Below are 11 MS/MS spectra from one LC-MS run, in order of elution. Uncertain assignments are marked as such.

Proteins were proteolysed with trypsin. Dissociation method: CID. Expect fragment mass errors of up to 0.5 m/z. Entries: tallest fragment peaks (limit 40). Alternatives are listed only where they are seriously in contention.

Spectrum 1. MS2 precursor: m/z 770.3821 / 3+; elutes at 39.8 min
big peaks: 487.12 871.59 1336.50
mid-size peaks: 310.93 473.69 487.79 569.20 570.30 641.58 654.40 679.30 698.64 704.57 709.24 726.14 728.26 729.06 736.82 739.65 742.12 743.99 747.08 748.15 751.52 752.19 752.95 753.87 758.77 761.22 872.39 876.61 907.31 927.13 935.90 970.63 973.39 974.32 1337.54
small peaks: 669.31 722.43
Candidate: (-17.03)-QAQEQPGEKLEDPGGLEGSTKK - very likely, 90%
Error: +2.7 ppm
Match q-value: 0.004
Observed mass: 2308.124 Da
Residues the ladder does not order: Q1-E4, P6-G7, K9-D12, G14-K22
Peaks accounted for: y9 (876.61); y10 (973.39); y14^3 (487.12); y17^2 (871.59); y18^2 (935.90); b7 (722.43); b12 (1336.50); b14-H2O^2 (736.82); y10 isotope (974.32); b12 isotope (1337.54)

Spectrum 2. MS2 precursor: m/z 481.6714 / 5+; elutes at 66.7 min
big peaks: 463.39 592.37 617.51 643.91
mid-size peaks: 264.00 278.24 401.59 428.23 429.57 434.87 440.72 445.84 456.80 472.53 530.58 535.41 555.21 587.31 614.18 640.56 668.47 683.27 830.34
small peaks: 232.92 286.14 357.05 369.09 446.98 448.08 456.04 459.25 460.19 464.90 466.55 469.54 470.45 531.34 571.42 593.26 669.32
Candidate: ARDIVPGDIVEVAVGDKVPADIR - toss-up, 40%; ARDIVPGDIVEVAVGDKVPADLR - toss-up, 40%; none of these - long shot, 20%
The sequence fits with Ile and with Leu.
Observed mass: 2403.321 Da
Peaks accounted for for the first candidate: y5 (571.42); y5^2 (286.14); y10^2 (535.41); y18^3 (617.51); b5 (555.21); b5^2 (278.24); b9^2 (469.54); b13^2 (668.47); a4 (428.23)

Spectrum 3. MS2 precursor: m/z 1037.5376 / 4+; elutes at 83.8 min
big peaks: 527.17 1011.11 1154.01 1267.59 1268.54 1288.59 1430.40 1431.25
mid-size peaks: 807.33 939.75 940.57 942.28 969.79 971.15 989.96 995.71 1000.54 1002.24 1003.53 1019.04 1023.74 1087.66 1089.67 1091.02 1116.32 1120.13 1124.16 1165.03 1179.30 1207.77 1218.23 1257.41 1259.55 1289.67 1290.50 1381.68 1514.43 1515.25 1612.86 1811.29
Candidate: (-17.03)-QLMEEAKEPAFPELKPNLEPMQPEVPAPVVGLQPPASR - toss-up, 60%; none of these - toss-up, 40%
Observed mass: 4146.121 Da
Peaks accounted for: y5 (527.17); y13 (1288.59); b8 (942.28); b11 (1257.41); b19^2 (1089.67); b22^2 (1267.59); b25^2 (1430.40); b27^2 (1514.43); b32^3 (1165.03); b33^2 (1811.29); b33^3 (1207.77); y8-H2O or y16^2 (807.33); y13 isotope (1289.67)

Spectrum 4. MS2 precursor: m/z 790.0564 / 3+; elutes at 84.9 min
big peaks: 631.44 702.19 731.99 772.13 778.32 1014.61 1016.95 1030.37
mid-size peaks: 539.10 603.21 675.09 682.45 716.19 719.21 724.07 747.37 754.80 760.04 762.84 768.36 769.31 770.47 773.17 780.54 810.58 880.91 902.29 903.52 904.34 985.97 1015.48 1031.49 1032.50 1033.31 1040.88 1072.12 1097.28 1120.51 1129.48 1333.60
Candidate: KPDPMC(+57.02)VFTYVQSLYNHLR - near certain, 99%
Error: -1.3 ppm
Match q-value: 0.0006
Observed mass: 2367.147 Da
Residues the ladder does not order: P4-Y10, S13-L14, Y15-H17
Peaks accounted for: y5 (702.19); y7 (902.29); y8 (1030.37); y9 (1129.48); y16^2 (1014.61); y17^2 (1072.12); y18^2 (1120.51); y18^3 (747.37); b17^2 (1040.88); b18^2 (1097.28); b18^3 (731.99); b13-H2O^2 (768.36); y4 or b9^2 (539.10); y8 isotope (1031.49)

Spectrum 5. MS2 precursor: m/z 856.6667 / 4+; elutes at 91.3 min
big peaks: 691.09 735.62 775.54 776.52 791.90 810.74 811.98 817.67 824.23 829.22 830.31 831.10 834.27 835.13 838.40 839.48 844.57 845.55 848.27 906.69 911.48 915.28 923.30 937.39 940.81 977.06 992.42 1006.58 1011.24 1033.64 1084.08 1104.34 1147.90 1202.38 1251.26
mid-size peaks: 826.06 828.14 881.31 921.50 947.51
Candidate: SHNTDAALLPC(+57.02)ISYPAFALDDEALFSQTLDK - toss-up, 60%; none of these - toss-up, 40%
Observed mass: 3422.638 Da
Peaks accounted for: y7 (838.40); y17^2 (940.81); y22^2 (1251.26); b9 (923.30)

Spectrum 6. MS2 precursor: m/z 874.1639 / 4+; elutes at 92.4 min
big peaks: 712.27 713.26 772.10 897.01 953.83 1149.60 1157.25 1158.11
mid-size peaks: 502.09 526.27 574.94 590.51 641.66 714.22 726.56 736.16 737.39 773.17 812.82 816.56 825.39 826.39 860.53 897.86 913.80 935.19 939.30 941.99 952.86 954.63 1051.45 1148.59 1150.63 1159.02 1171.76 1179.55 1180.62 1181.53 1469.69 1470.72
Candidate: DAEAGGGGAAPVVQSHASFTIEFDDC(+57.02)SPGKM(+15.99)KIK - toss-up, 40%; none of these - toss-up, 60%
Observed mass: 3492.626 Da
Peaks accounted for: y10 (1179.55); y10^2 (590.51); y20^3 (772.10); b20-H2O^2 (897.01)

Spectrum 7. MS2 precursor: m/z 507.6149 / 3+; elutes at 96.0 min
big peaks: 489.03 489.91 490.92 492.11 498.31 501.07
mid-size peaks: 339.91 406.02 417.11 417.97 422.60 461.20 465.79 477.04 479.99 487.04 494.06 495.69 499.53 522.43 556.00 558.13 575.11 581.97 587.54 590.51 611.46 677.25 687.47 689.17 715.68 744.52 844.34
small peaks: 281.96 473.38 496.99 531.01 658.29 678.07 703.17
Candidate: FGANAILGVSLAVC(+57.02)K isolated at M+1 - very likely, 90%
Observed mass: 1519.823 Da (M+1 peak)
Residues the ladder does not order: F1-G2, A3-A5, V13-K15
Peaks accounted for: y3 (406.02); y4 (477.04); y5 (590.51); y6 (677.25); y8^2 (417.11); y13^2 (658.29); b5 (461.20); b8 (744.52); b9^2 (422.60); b10^2 (465.79); b11^2 (522.43); b12^2 (558.13); b14^2 or b7 (687.47); precursor-H2O^3 (501.07); y6 isotope (678.07)

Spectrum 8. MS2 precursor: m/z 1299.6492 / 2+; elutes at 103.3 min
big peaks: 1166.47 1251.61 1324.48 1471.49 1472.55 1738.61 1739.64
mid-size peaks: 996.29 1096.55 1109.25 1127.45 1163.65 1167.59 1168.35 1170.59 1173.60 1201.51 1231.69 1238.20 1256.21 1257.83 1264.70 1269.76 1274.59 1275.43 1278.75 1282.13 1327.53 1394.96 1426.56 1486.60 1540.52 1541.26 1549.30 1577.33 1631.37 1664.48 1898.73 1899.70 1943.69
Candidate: GVILTSEC(+57.02)PGIFSAGLDLLEMYGR - very likely, 90%
Error: -1.2 ppm
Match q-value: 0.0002
Observed mass: 2597.284 Da
Residues the ladder does not order: G1-E7, P9-I11, S13-A14, G15-L19, E20-R24
Peaks accounted for: y10 (1166.47); y12 (1324.48); y13 (1471.49); y16 (1738.61); y17 (1898.73); b11 (1127.45); b12 (1274.59); b19 (1943.69); y8 or b10-H2O (996.29); y9 or b11-H2O (1109.25); y10 isotope (1167.59); b12 isotope (1275.43); y13 isotope (1472.55); y16 isotope (1739.64); y17 isotope (1899.70)

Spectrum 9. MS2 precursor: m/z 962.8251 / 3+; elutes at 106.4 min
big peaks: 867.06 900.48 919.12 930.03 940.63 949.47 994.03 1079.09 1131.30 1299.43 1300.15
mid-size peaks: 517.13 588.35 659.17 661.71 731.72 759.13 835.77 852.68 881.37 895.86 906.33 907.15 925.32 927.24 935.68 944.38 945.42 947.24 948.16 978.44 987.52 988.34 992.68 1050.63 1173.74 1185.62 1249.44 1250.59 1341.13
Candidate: AIQAFGAAGLSSDYPLAQFFGWAQTLR - very likely, 90%
Error: +1.2 ppm
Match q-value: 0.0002
Observed mass: 2885.453 Da
Residues the ladder does not order: A1-A7, D13-Q18, F20-A23, L26-R27
Peaks accounted for: y4 (517.13); y8 (978.44); y15^2 (907.15); y17^2 (994.03); y18^2 (1050.63); y19^2 (1079.09); b7 (659.17); b10 (900.48); b11 (987.52); b18^2 (881.37); b23^2 (1185.62); b24^2 (1249.44); b25^2 (1300.15); y13-H2O^2 (759.13); y5 or b6 (588.35)

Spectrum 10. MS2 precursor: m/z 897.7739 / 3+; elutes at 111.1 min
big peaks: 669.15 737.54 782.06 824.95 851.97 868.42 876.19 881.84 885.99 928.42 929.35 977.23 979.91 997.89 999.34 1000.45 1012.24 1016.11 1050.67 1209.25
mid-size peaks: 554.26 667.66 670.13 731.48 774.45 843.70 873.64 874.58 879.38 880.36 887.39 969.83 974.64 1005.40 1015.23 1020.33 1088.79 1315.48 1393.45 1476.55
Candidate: IMTM(+15.99)VDPNAAGVVTFQAFIDFMTR - toss-up, 45%; IM(+15.99)TMVDPNAAGVVTFQAFIDFMTR - toss-up, 45%
These differ only in where the modification sits.
Observed mass: 2690.300 Da
Peaks accounted for for the first candidate: y4 (554.26); y5 (669.15); y8 (1000.45); y15^2 (851.97); y16^2 (887.39); y19^2 (1050.67); b13 (1315.48); b17^2 (881.84); b19^2 (1012.24); y6 or b15^2 (782.06); y5 isotope (670.13)

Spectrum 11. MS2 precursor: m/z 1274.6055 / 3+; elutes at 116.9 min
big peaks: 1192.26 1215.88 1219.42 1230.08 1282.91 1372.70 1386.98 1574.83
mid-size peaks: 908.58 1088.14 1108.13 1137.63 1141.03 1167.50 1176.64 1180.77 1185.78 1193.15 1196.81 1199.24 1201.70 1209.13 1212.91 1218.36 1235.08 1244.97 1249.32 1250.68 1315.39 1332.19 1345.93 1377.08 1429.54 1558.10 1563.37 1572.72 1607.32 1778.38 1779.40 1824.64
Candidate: SLSVSSLPGLEDWEDEFDPENAVLFEVAWEVANK - toss-up, 60%; none of these - toss-up, 40%
Observed mass: 3820.795 Da
Peaks accounted for: y10 (1192.26); y16^2 (908.58); y23^2 (1377.08); y27^2 (1574.83); b12 (1185.78); y14-NH3 (1572.72); b12-H2O (1167.50); b20-H2O^2 (1108.13); y10 isotope (1193.15)